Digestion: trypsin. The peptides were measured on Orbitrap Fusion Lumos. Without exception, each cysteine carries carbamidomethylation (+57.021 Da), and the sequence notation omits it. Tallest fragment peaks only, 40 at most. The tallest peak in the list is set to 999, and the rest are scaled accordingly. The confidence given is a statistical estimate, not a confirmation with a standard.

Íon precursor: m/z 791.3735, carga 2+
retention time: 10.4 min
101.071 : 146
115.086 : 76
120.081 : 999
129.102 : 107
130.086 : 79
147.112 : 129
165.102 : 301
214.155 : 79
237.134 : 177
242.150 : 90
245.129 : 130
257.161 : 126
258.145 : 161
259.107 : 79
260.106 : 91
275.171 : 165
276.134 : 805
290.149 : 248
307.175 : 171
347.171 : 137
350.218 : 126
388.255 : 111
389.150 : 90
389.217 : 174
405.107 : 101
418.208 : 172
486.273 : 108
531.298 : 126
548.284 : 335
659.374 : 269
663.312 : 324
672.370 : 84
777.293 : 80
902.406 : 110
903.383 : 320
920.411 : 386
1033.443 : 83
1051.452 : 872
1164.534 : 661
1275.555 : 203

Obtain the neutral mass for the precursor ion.
1580.732 Da. Working: subtract the proton mass 1.00728 from the m/z, then multiply by 2.

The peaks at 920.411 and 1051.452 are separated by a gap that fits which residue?
The residue mass of methionine (M) is 131.040, which matches the gap of 131.041.

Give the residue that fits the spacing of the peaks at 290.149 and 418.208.
A difference of 128.059 is observed; it matches glutamine (Q), residue mass 128.059.

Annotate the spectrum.
147.112,y1+
275.171,y2+
388.255,y3+
548.284,y4+
663.312,y5+
920.411,y7+
1051.452,y8+
1164.534,y9+
290.149,b3+
418.208,b4+
129.102,y1-H2O+
130.086,y1-NH3+
257.161,y2-H2O+
258.145,y2-NH3+
903.383,y7-NH3+
1033.443,y8-H2O+
902.406,b8-NH3+
115.086,a2+
214.155,QL-CO internal
242.150,QL internal
245.129,LM internal
260.106,MQ internal
276.134,FQ internal
347.171,AFQ internal
389.150,MQE internal
389.217,FQL internal
405.107,EDC internal
101.071,immonium Q
120.081,immonium F

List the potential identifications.
AAFQLMQEDCIQK
How sure: confident, 99%